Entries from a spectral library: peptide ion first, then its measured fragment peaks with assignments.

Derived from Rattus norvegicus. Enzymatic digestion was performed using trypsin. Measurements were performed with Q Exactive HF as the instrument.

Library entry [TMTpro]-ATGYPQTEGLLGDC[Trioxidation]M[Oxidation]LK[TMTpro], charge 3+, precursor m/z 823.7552
{110.071, 27}
{115.087, 7}
{120.081, 27}
{136.076, 21} <immonium Y>
{138.055, 5}
{155.082, 4}
{159.092, 6}
{175.119, 10}
{200.139, 4}
{212.103, 5}
{226.119, 14} <int(PQ)>
{227.103, 4}
{228.134, 4}
{230.170, 12}
{233.180, 5}
{288.119, 6} <int(TEG)>
{305.215, 17} <tag ion>
{309.156, 9} <int(PQT-H2O)>
{323.225, 31}
{327.165, 7} <int(PQT)>
{348.257, 11} <a1>
{376.252, 6} <b1>
{388.288, 11}
{418.299, 11}
{440.283, 14}
{450.318, 4}
{451.320, 80} <y1>
{468.278, 6}
{477.299, 4} <b2>
{513.230, 5} <int(PQTEG)>
{534.321, 12} <b3>
{548.373, 4}
{564.404, 41} <y2>
{566.347, 8}
{577.363, 6}
{581.362, 9}
{647.442, 12} <y3-CH4SO>
{669.390, 19} <a4>
{694.407, 10} <y3-NH3>
{697.385, 100} <b4>
{711.441, 14} <y3>
{807.463, 5}
{862.436, 5} <y4>
{922.497, 18} <b6>
{924.567, 4}
{1005.532, 5} <b7-H2O>
{1023.543, 8} <b7>
{1083.569, 3} <y7-CH4SO>
{1092.549, 4}
{1134.576, 5} <b8-H2O>
{1152.591, 3} <b8>
{1191.597, 8} <b9-H2O>
{1209.608, 17} <b9>
{1322.695, 5} <b10>
{1488.532, 5}
{1491.538, 5}
{1646.663, 11}
{1738.918, 5}
{1767.916, 5}
{1865.970, 6}
{2245.121, 4}
{2250.145, 8}
{2405.262, 10}
{2470.290, 51}
Probability correct: 90%